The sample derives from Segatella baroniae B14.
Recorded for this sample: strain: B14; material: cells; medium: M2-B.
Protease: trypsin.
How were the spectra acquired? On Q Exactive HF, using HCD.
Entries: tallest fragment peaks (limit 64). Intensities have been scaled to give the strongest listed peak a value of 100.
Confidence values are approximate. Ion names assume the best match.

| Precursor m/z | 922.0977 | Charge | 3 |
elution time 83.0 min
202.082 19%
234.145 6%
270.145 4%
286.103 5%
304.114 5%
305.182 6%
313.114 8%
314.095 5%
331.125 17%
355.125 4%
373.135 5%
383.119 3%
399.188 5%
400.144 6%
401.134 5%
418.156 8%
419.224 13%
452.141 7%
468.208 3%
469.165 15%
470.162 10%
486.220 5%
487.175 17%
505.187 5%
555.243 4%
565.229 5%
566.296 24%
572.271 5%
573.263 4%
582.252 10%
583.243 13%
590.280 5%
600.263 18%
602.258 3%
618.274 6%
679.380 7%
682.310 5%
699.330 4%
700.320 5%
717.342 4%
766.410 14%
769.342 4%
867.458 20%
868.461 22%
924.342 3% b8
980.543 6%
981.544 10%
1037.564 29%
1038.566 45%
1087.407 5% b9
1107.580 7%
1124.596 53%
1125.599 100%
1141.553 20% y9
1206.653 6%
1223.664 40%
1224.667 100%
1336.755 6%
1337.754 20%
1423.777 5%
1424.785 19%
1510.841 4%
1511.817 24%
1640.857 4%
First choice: MDQSM(ox)VTDYPLVNIPEIEWNPEK [low]; alternatively M(ox)DQSMVTDYPLVNIPEIEWNPEK [very low]
Probably mixed in: NSESSIVSGLTSIFNASK, 2+, precursor 920.97. Ions: b2 202.082, y2 234.145, y3 305.182, b3 331.125, b4 418.156, y4 419.224, b5 505.187, y5 566.296, b6 618.274, y6 679.380, b7 717.342, y7 766.410, y8 867.458, y9 980.543, y10 1037.564, y11 1124.596, y12 1223.664, y13 1336.755, y14 1423.777